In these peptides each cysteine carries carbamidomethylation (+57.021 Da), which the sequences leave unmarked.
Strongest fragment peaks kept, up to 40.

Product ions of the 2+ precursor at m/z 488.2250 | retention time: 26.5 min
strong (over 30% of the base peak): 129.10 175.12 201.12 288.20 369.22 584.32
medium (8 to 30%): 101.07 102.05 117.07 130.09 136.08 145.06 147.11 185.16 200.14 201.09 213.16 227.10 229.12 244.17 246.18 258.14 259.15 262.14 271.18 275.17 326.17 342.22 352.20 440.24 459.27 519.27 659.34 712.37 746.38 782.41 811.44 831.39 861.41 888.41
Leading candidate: SGGDYSYVK, probability 99%
Mods: none | Elemental formula: C43H62N10O16 | Intensity explained: 24% | Bonds covered: 5 of 8 | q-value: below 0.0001 | Precursor neutral mass: 974.435 Da
Peak annotations: a2 (117.07) | y1-H2O (129.10) | y1-NH3 (130.09) | imm Y (136.08) | b2 (145.06) | y1 (147.11) | y2 (246.18) | y5 (659.34) | y7 (831.39) | y8 (888.41)
Likely co-fragmented peptide: VEAKPEVQSQPPR, 3+, precursor 488.93. Ions: y1 (175.12) | b2 (229.12) | y3 (369.22) | y5 (584.32) | y6 (712.37) | y7 (811.44)

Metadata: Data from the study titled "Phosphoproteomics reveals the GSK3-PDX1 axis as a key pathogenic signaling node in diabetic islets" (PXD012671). Species in the dataset: Homo sapiens and Mus musculus. Sample conditions: material: pancreatic islets. Protein cleavage by trypsin. Mass spectrometer Q Exactive, fragmentation HCD.